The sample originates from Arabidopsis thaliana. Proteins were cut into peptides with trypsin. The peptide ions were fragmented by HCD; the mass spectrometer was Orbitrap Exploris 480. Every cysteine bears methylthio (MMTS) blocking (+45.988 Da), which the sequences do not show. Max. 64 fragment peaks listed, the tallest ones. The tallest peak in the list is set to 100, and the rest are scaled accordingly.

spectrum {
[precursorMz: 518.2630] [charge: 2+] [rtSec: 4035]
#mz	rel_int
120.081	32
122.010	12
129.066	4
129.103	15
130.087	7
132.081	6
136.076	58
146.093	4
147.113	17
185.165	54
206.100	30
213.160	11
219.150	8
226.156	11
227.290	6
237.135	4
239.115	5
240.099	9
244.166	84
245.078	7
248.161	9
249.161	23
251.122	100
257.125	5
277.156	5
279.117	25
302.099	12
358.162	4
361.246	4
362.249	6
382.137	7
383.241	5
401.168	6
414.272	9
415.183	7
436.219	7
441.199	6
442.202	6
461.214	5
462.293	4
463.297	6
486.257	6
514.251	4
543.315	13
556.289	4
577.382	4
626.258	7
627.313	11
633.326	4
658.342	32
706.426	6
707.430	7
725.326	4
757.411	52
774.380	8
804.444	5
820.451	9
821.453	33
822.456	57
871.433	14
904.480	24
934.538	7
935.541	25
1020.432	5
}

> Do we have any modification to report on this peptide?
No reportable modification.

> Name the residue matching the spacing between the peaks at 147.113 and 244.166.
Gap of 97.053 observed, consistent with residue mass 97.053 for proline (P).

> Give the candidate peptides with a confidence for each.
MFVDEGLPK
ID confidence: very high
Other candidates: none in contention

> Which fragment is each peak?
251.122  a(2)+
244.166  y(2)+
757.411  y(7)+
120.081  imm(F)
658.342  y(6)+
279.117  b(2)+
904.480  y(8)+
147.113  y(1)+
129.103  y(1)-H2O+
543.315  y(5)+
302.099  int. DEG
226.156  y(2)-H2O+
414.272  y(4)+
130.087  y(1)-NH3+
415.183  int. DEGL
401.168  int. VDEG

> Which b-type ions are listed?
b2.

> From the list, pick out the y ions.
y1, y2, y4, y5, y6, y7 and y8.

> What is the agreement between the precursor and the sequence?
With a calculated m/z of 518.2626, the error comes to +0.8 ppm.

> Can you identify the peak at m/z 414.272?
Ion: y(4)+. m/z: 414.272. Corresponds to the last 4 residues (GLPK), charge 1+.